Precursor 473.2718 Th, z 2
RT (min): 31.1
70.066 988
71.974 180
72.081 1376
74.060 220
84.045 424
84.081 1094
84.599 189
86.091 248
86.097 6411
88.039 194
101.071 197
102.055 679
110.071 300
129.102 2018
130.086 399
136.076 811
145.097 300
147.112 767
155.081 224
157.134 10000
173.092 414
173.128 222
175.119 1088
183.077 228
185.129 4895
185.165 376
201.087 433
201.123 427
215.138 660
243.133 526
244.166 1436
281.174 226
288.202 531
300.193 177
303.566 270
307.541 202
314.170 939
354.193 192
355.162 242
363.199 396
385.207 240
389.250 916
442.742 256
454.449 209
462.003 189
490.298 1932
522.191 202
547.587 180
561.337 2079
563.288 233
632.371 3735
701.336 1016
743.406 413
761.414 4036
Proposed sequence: ALEAATTLR
ID confidence: near certain
Mods: none | Theoretical neutral mass: 944.5291 Da | Precursor neutral mass: 944.529 Da | Order not fixed by the main ion series: A1-L2
Peak assignments:
157.134 → a2
86.097 → imm(L/I)
185.129 → b2
761.414 → y7
632.371 → y6
561.337 → y5
490.298 → y4
175.119 → y1
314.170 → b3
389.250 → y3
102.055 → imm(E)
215.138 → internal-TL
288.202 → y2
243.133 → internal-LE
201.087 → internal-EA
84.045 → imm(E-H2O)
173.092 → internal-AT
743.406 → y7-H2O
145.097 → internal-AT-CO
385.207 → b4
183.077 → internal-EA-H2O
281.174 → y5 2+
155.081 → internal-AT-H2O
74.060 → imm(T)

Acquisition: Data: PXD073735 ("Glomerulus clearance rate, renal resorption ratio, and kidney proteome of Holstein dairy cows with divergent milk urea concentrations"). The sample was sourced from Bos taurus. Sample conditions: strain: German Holstein; material: kidney cortex and medulla; medium: total mixed ration, 15% crude protein. Proteins were cut into peptides with trypsin. The instrument in this experiment was Q Exactive HF.